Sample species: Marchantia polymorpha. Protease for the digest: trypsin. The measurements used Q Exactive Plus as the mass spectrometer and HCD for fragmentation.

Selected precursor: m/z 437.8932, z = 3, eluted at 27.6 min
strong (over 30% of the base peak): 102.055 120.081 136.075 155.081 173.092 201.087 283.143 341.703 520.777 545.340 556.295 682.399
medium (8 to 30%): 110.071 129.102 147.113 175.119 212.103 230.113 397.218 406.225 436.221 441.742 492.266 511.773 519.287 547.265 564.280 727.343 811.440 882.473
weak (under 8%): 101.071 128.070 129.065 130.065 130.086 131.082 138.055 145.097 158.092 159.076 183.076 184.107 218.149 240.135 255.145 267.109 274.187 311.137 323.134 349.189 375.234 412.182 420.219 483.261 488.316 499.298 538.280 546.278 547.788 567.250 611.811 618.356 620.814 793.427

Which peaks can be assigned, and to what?
- y1, 175.119
- y2, 274.187
- y3, 375.234
- y4, 488.316
- y5, 545.340
- y6, 682.399
- y6++, 341.703
- y7, 811.440
- y7++, 406.225
- y8, 882.473
- y8++, 441.742
- y9++, 492.266
- y10++, 520.777
- y11++, 556.295
- y12++, 620.814
- b2, 201.087
- y1-NH3, 158.092
- y7-H2O, 793.427
- y7-H2O++, 397.218
- y9-H2O++, 483.261
- y10-H2O++, 511.773
- y12-H2O++, 611.811
- b2-H2O, 183.076
- b4-H2O, 311.137
- b5-H2O, 412.182
- a2, 173.092
- internal-AG-CO, 101.071
- internal-AG, 129.065
- internal-GT-CO, 131.082
- internal-GT, 159.076
- internal-AGT-H2O, 212.103
- internal-AGT, 230.113
- internal-EH, 267.109
- Imm-E, 102.055
- Imm-H, 110.071

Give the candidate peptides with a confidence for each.
AEAGTAEHGLTVR
Confidence in the match: 0.99
Lower-ranked matches: none

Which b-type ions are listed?
b2.

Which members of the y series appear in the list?
y1, y2, y3, y4, y5, y6, y7, y8, y9, y10, y11 and y12.

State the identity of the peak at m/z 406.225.
m/z 406.225 is due to y7++, that is, the last 7 residues (EHGLTVR), charge 2+.

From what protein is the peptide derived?
Ubiquitin-like domain-containing protein (Mp_7g19730, A0AAF6C1J3), residues 552 to 564; number of other genes with the same peptide: 1.